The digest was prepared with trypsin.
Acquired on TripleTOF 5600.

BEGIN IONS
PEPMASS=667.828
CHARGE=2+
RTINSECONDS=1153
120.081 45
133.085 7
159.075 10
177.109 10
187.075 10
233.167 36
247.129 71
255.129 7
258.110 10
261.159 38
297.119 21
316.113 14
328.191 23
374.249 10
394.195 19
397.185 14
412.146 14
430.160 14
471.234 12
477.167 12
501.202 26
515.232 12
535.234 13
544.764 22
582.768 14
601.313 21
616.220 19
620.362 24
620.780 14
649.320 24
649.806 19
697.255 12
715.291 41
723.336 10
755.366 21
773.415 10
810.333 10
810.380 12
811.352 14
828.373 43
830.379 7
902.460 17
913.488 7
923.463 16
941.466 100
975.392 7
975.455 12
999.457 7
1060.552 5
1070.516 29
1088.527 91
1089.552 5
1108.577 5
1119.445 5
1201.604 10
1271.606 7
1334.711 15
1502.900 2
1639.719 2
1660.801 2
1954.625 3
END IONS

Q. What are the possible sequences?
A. DAEGQDVLLFID (very high, 99%)

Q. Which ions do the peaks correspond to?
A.
m/z 941.47: b9
m/z 1088.53: b10
m/z 247.13: y2
m/z 120.08: imm F
m/z 828.37: b8
m/z 715.29: b7
m/z 261.16: internal LF
m/z 233.17: internal LF-CO
m/z 1070.52: b10-H2O
m/z 501.20: b5
m/z 620.36: y5
m/z 616.22: b6
m/z 394.20: y3
m/z 923.46: b9-H2O
m/z 430.16: internal EGQD
m/z 316.11: b3
m/z 811.35: b8-NH3
m/z 159.08: a2
m/z 258.11: internal AEG
m/z 1201.60: b11

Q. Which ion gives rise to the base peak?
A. That's b9 at m/z 941.466, in other words the first 9 residues (DAEGQDVLL), charge 1+.

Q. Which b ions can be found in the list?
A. b3, b5, b6, b7, b8, b9, b10 and b11.